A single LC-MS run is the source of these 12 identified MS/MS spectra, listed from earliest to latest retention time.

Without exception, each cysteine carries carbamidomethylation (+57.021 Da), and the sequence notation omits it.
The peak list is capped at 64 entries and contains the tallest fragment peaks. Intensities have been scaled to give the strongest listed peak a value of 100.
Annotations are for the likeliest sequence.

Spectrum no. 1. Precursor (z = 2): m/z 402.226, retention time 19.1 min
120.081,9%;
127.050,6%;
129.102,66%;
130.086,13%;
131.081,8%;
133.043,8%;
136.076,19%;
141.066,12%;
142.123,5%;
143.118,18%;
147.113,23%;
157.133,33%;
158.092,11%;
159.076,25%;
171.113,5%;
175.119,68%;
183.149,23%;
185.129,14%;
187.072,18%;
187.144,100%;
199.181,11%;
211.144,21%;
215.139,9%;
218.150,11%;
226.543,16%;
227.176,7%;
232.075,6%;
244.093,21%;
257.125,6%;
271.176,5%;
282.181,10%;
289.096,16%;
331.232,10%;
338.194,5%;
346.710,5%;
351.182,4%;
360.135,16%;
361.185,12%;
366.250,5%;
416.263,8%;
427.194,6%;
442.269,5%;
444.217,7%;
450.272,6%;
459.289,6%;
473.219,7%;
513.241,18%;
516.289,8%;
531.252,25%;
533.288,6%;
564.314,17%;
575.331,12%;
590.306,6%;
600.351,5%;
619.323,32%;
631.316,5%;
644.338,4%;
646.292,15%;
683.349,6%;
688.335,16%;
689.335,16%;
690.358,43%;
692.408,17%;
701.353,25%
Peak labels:
129.102,y(1)-H2O+
130.086,y(1)-NH3+
133.043,imm(C(cam))
147.113,y(1)+
157.133,a(2)+
185.129,b(2)+
218.150,y(2)+
331.232,y(3)+
442.269,y(4)-NH3+
459.289,y(4)+
473.219,b(4)+
619.323,y(5)+
690.358,y(6)+
Potential peptides: {"LACQIAK": 0.99}
Elemental formula: C34H62N10O10S | Explained intensity: 27% | Bonds covered: 6 of 6

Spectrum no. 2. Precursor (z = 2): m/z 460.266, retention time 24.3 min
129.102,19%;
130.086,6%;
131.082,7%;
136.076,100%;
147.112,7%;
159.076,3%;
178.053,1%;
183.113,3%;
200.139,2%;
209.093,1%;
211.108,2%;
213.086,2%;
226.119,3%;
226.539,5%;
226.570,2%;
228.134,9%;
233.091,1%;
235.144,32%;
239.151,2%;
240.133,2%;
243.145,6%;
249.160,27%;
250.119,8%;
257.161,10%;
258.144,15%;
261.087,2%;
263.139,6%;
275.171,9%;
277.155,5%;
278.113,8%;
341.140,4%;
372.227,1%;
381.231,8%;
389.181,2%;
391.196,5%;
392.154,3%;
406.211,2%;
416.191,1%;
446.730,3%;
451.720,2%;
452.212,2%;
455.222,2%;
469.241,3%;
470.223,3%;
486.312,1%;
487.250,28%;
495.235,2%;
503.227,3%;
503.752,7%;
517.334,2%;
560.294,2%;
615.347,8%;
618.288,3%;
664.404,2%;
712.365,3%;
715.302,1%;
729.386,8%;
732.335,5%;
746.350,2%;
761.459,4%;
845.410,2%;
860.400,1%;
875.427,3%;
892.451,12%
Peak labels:
129.102,y(1)-H2O+
130.086,y(1)-NH3+
131.082,a(2)+
147.112,y(1)+
159.076,b(2)+
228.134,a(3)+
258.144,y(2)-H2O+
372.227,y(6)-H2O++
381.231,y(6)++
517.334,y(4)+
664.404,y(5)+
761.459,y(6)+
Potential peptides: {"SAPFKIEK": 0.90}
Elemental formula: C43H70N10O12 | Explained intensity: 19% | Bonds covered: 4 of 7
Probable second peptide in the scan: VYINYNKPDQK, 3+, precursor 461.24. Ions: b(2)+ 263.139, y(2)+ 275.171, y(4)+ 487.250, y(5)+ 615.347, y(6)+ 729.386, y(7)+ 892.451

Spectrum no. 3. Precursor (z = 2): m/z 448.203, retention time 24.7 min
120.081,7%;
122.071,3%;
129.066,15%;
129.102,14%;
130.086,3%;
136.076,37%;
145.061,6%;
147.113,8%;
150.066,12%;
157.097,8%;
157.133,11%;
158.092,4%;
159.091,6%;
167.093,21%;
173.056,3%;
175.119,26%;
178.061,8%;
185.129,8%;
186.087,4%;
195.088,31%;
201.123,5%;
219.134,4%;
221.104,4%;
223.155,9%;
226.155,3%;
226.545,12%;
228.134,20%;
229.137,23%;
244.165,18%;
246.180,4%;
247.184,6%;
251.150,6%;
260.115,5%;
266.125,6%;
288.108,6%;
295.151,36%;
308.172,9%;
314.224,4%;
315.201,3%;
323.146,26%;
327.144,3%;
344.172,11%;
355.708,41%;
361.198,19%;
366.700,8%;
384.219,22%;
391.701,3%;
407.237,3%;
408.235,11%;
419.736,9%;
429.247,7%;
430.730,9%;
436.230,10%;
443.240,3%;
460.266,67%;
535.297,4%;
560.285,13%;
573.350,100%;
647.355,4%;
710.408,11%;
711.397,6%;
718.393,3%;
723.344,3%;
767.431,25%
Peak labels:
129.102,y(1)-H2O+
130.086,y(1)-NH3+
136.076,imm(Y)
145.061,a(2)+
147.113,y(1)+
173.056,b(2)+
226.155,y(2)-H2O+
244.165,y(2)+
315.201,y(3)+
429.247,y(4)+
560.285,y(5)+
723.344,y(6)+
Potential peptides: {"DGYMNAPK": 0.90}
Elemental formula: C38H58N10O13S | Explained intensity: 14% | Bonds covered: 6 of 7
Probable second peptide in the scan: GAGHIVWR, 2+, precursor 448.25. Ions: b(2)+ 129.066, y(1)+ 175.119, b(3)+ 186.087, b(4)+ 323.146, y(2)+ 361.198, b(5)+ 436.230, y(3)+ 460.266, b(6)+ 535.297, y(4)+ 573.350, y(5)+ 710.408, y(6)+ 767.431

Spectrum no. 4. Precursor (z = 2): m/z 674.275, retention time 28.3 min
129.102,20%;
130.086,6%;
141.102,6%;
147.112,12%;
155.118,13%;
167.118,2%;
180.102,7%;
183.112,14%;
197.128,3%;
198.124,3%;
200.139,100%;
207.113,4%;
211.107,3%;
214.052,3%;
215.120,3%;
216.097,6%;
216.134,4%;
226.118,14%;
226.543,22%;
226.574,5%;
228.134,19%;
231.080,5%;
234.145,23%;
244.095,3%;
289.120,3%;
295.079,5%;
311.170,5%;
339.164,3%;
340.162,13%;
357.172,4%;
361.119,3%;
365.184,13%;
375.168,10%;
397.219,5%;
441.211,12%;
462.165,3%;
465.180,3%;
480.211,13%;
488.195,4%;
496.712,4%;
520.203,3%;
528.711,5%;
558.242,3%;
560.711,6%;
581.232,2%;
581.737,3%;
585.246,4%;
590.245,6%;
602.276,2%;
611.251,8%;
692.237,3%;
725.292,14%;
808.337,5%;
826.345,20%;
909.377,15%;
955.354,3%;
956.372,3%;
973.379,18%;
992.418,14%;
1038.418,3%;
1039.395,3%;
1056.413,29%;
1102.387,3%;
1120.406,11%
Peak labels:
129.102,y(1)-H2O+
130.086,y(1)-NH3+
147.112,y(1)+
200.139,a(2)+
211.107,b(2)-NH3+
216.097,int(TN)
216.134,y(2)-H2O+
228.134,b(2)+
234.145,y(2)+
295.079,int(M[+15.9949]M[+15.9949])
311.170,b(3)-CH4SO+
361.119,int(NMD)
365.184,y(3)+
375.168,b(3)+
462.165,int(TNMD)
480.211,y(4)+
528.711,y(9)-CH4SO++
560.711,y(9)++
611.251,y(5)+
725.292,y(6)+
808.337,y(7)-H2O+
826.345,y(7)+
909.377,y(8)-CH4SO+
955.354,y(8)-H2O+
973.379,y(8)+
1056.413,y(9)-CH4SO+
1102.387,y(9)-H2O+
1120.406,y(9)+
Potential peptides: {"NIM[+15.9949]M[+15.9949]TNMDMSK": 0.99}
Elemental formula: C51H90N14O20S4 | Explained intensity: 64% | Bonds covered: 9 of 10

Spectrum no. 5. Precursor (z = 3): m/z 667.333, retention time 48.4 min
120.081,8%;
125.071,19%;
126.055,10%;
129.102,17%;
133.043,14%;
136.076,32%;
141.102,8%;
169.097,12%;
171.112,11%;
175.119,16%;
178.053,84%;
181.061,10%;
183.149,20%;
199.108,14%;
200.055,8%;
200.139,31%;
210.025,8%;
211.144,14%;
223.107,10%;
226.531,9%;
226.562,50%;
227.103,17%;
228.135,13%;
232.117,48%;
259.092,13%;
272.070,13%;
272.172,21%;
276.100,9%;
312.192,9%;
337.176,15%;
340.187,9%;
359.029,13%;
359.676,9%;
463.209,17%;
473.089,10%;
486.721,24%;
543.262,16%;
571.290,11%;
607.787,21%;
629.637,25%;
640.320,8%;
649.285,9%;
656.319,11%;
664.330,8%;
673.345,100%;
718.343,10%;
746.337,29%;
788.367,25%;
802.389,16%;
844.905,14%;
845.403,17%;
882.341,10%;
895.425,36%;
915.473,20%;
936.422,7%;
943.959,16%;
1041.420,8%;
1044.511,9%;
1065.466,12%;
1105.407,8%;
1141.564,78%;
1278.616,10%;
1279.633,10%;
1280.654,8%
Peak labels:
133.043,imm(C(cam))
175.119,y(1)+
183.149,a(2)+
211.144,b(2)+
312.192,b(3)+
337.176,y(6)++
340.187,int(PEL)
463.209,y(4)+
543.262,b(9)++
571.290,y(10)++
629.637,y(16)+++
656.319,y(6)-NH3+
664.330,b(11)++
673.345,y(6)+
746.337,int(PTLCHH)
788.367,y(13)++
802.389,y(7)+
844.905,y(14)++
845.403,y(14)++ M+1
895.425,y(15)++
915.473,y(8)+
943.959,y(16)++
1044.511,y(9)+
1141.564,y(10)+
1278.616,y(11)+
Potential peptides: {"IPTLCHHPELEPIGACR": 0.99}
Elemental formula: C86H138N26O25S2 | Explained intensity: 46% | Bonds covered: 12 of 16

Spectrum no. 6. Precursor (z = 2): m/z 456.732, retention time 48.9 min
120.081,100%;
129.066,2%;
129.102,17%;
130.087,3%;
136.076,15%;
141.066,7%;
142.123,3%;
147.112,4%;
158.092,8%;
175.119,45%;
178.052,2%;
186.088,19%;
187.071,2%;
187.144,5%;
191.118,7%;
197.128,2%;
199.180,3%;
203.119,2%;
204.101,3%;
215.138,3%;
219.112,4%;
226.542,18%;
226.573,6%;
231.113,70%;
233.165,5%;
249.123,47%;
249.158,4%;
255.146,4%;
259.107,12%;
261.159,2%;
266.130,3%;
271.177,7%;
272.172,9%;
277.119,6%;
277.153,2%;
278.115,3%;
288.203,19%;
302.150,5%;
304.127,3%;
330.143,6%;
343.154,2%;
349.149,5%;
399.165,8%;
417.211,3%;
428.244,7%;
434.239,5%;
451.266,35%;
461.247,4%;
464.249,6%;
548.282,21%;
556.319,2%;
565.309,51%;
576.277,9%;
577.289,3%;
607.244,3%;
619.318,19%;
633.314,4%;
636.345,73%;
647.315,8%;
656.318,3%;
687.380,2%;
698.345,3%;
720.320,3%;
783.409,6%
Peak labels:
120.081,imm(F)
136.076,imm(Y)
158.092,y(1)-NH3+
175.119,y(1)+
186.088,int(AN)
191.118,int(FA-CO)
219.112,int(FA)
249.123,a(2)+
249.158,int(YL-CO)
259.107,b(2)-H2O+
271.177,y(2)-NH3+
277.119,b(2)+
277.153,int(YL)
278.115,int(NY)
288.203,y(2)+
330.143,b(3)-H2O+
349.149,int(ANY)
434.239,y(3)-NH3+
451.266,y(3)+
548.282,y(4)-NH3+
565.309,y(4)+
607.244,b(5)-H2O+
619.318,y(5)-NH3+
636.345,y(5)+
783.409,y(6)+
Potential peptides: {"EFANYLR": 0.99}
Elemental formula: C42H61N11O12 | Explained intensity: 67% | Bonds covered: 6 of 6

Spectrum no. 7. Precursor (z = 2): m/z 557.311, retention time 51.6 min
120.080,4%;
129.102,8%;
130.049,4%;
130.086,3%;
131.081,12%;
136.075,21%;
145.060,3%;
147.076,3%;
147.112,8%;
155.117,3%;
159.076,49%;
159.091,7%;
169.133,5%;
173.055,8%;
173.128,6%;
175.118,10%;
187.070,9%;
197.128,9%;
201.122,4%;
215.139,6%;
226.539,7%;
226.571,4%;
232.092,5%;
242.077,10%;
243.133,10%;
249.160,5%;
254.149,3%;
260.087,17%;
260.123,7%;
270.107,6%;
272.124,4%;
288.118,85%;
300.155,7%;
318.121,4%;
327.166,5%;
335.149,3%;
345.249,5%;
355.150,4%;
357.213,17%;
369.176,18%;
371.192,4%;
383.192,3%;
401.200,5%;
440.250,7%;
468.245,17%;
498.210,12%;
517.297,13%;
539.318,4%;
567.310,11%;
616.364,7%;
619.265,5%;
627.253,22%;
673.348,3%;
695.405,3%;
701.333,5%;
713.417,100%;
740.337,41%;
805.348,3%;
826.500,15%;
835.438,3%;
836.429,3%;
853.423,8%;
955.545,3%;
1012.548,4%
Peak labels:
129.102,y(1)-H2O+
130.086,y(1)-NH3+
131.081,a(2)+
147.112,y(1)+
159.076,b(2)+
169.133,int(PV-CO)
187.070,int(GE)
197.128,int(PV)
215.139,int(EL-CO)
243.133,int(EL)
254.149,int(PVG)
260.123,a(3)+
270.107,b(3)-H2O+
272.124,int(VGD)
288.118,b(3)+
300.155,int(GEL)
345.249,y(3)+
357.213,y(7)++
369.176,int(PVGD)
371.192,int(VGDV)
383.192,b(4)-H2O+
401.200,b(4)+
468.245,int(PVGDV)
517.297,y(5)+
567.310,int(PVGDVV)
616.364,y(6)+
695.405,y(7)-H2O+
713.417,y(7)+
826.500,y(8)+
955.545,y(9)+
Potential peptides: {"TGELPVGDVVK": 0.99}
Elemental formula: C49H84N12O17 | Explained intensity: 64% | Bonds covered: 7 of 10
Probable second peptide in the scan: DGSILEYCR, 2+, precursor 556.76. Ions: b(2)+ 173.055, y(1)+ 175.118, b(3)+ 260.087, y(2)+ 335.149, y(3)+ 498.210, y(4)+ 627.253, y(5)+ 740.337, y(6)+ 853.423

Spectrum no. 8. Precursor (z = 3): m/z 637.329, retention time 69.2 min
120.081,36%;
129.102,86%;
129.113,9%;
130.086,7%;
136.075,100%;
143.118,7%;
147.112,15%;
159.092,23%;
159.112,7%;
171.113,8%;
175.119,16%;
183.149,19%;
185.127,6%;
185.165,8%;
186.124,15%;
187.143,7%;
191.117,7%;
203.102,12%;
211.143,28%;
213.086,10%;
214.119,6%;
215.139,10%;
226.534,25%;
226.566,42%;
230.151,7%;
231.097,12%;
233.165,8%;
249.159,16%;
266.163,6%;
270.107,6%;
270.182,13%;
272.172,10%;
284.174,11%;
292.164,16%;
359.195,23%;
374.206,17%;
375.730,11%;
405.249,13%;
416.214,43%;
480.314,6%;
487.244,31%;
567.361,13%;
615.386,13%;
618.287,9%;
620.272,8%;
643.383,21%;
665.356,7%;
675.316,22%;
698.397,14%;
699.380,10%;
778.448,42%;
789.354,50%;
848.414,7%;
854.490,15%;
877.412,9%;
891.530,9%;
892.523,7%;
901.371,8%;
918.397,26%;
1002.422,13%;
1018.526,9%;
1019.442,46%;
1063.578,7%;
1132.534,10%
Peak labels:
129.102,y(1)-H2O+
130.086,y(1)-NH3+
136.075,imm(Y)
147.112,y(1)+
183.149,int(LP-CO)
187.143,int(IT-CO)
203.102,int(TE-CO)
211.143,int(LP)
213.086,int(PD)
215.139,int(IT)
231.097,int(TE)
270.107,int(GPD)
292.164,b(2)+
359.195,y(3)+
374.206,int(PLY)
405.249,b(3)+
416.214,y(4)+
487.244,y(5)+
615.386,b(5)+
618.287,y(6)+
675.316,y(7)+
778.448,b(6)+
789.354,y(8)+
891.530,b(7)+
901.371,y(9)-NH3+
918.397,y(9)+
1002.422,y(10)-NH3+
1019.442,y(10)+
1132.534,y(11)+
Potential peptides: {"YKLPLYITENGMAGPDK": 0.99}
Elemental formula: C87H136N20O26S | Explained intensity: 62% | Bonds covered: 13 of 16

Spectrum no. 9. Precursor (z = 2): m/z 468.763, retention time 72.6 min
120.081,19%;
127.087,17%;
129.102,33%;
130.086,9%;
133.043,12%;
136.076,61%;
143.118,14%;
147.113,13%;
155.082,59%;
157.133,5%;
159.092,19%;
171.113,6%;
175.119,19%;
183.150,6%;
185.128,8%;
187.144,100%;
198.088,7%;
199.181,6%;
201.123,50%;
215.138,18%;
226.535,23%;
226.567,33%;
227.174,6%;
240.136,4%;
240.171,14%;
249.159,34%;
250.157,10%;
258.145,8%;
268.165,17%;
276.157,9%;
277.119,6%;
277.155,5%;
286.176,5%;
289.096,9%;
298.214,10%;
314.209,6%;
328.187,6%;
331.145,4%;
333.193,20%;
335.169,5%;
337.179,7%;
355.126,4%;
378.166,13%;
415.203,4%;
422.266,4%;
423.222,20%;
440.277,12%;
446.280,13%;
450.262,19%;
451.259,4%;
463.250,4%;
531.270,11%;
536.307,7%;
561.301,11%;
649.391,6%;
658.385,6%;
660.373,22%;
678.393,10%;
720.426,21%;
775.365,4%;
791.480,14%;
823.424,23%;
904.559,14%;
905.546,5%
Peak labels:
129.102,y(1)-H2O+
130.086,y(1)-NH3+
136.076,imm(Y)
147.113,y(1)+
159.092,imm(W)
249.159,a(2)+
277.155,b(2)+
328.187,int(VDL)
333.193,y(2)+
378.166,int(YVD)
446.280,y(3)+
561.301,y(4)+
660.373,y(5)+
Potential peptides: {"IYVDLWK": 0.99}
Elemental formula: C47H69N9O11 | Explained intensity: 27% | Bonds covered: 5 of 6
Probable second peptide in the scan: IGCAVIIEVFKR, 3+, precursor 468.94. Ions: b(2)+ 171.113, y(1)+ 175.119, b(3)+ 331.145, y(5)+ 678.393, y(6)+ 791.480, y(7)+ 904.559

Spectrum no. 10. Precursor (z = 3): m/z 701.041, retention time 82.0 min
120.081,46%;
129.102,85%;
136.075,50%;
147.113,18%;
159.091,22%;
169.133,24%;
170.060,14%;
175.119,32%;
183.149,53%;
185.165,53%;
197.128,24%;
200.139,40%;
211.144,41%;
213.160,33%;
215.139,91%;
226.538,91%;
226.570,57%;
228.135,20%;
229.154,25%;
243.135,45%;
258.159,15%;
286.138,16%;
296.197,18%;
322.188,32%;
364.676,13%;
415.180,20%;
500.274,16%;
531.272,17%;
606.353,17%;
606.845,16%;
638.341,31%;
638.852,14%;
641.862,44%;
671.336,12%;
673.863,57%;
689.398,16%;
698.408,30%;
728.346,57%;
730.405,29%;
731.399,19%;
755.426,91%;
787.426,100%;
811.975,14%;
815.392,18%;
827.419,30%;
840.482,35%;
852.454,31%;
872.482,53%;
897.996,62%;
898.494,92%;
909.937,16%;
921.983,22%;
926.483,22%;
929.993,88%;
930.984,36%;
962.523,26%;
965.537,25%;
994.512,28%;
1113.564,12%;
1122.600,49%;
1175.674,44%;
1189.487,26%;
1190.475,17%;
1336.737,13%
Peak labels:
175.119,y(1)+
215.139,a(2)+
243.135,b(2)+
286.138,int(DGI)
415.180,b(4)+
638.341,y(12)++
641.862,y(13)-CH4SO++
673.863,y(13)++
698.408,y(14)-CH4SO++
730.405,y(14)++
755.426,y(15)-CH4SO++
787.426,y(15)++
840.482,y(17)-CH4SO++
872.482,y(17)++
897.996,y(18)-CH4SO++
898.494,y(18)-CH4SO++ M+1
929.993,y(18)++
994.512,y(19)++
Potential peptides: {"LEDGINLAGM[+15.9949]LGTIGEIGRR": 0.90}
Elemental formula: C88H153N27O30S | Explained intensity: 41% | Bonds covered: 9 of 19

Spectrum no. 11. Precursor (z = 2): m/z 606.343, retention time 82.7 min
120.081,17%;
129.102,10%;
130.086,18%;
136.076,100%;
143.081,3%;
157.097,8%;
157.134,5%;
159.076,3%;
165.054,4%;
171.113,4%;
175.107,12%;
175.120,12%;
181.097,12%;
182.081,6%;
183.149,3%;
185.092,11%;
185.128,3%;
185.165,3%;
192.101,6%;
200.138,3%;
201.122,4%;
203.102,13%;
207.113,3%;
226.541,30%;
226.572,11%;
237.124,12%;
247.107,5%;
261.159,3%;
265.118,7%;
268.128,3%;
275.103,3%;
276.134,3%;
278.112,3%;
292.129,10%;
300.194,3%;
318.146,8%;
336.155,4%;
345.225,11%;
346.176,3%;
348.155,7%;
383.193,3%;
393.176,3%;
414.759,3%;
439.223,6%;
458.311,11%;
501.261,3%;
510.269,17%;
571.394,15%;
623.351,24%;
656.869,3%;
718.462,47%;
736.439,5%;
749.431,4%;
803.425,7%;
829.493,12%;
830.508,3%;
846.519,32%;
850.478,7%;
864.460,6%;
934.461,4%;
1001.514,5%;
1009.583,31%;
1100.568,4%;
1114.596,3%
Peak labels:
120.081,imm(F)
136.076,imm(Y)
171.113,int(LG)
175.107,a(2)+
175.120,y(1)+
185.092,b(2)-H2O+
203.102,b(2)+
237.124,int(TY-CO)
247.107,int(TY-H2O)
261.159,int(FL)
265.118,int(TY)
276.134,int(QF)
292.129,int(YQ)
345.225,y(3)+
348.155,b(3)-H2O+
393.176,int(TYQ)
458.311,y(4)+
571.394,y(5)+
718.462,y(6)+
829.493,y(7)-NH3+
846.519,y(7)+
1009.583,y(8)+
Potential peptides: {"TTYQFLLGIR": 0.99}
Elemental formula: C57H90N14O15 | Explained intensity: 58% | Bonds covered: 7 of 9

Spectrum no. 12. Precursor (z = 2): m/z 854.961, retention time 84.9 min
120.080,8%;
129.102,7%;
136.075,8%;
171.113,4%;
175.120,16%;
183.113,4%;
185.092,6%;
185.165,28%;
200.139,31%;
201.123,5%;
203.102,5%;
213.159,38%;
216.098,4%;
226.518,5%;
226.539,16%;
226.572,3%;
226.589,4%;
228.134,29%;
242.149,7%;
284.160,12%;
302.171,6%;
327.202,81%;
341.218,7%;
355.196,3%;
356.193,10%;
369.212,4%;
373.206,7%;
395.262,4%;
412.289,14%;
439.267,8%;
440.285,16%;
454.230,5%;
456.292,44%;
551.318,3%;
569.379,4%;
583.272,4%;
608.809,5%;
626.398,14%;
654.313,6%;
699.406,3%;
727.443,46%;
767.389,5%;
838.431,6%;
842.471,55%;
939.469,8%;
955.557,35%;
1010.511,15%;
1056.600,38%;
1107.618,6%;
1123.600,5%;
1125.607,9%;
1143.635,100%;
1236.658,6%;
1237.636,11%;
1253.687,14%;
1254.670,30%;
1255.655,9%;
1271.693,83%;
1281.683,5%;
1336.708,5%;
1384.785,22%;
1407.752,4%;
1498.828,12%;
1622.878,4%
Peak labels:
129.102,y(1)-H2O+
136.075,imm(Y)
185.092,b(2)-H2O+
203.102,b(2)+
284.160,b(3)-H2O+
302.171,b(3)+
355.196,b(4)-H2O+
373.206,b(4)+
454.230,y(4)+
583.272,y(5)+
654.313,y(6)+
699.406,b(7)+
767.389,y(7)+
838.431,y(8)+
939.469,y(9)+
1010.511,y(10)+
1123.600,y(11)+
1237.636,y(12)+
1336.708,y(13)+
1407.752,y(14)+
Potential peptides: {"TTVAVNLATALAESGYK": 0.90}
Elemental formula: C75H125N19O26 | Explained intensity: 13% | Bonds covered: 12 of 16

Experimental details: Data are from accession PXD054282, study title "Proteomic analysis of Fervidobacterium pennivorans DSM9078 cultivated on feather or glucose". The sample is from Fervidobacterium pennivorans DSM 9078. Protein digestion was performed with trypsin. Data were collected on Orbitrap Exploris 480.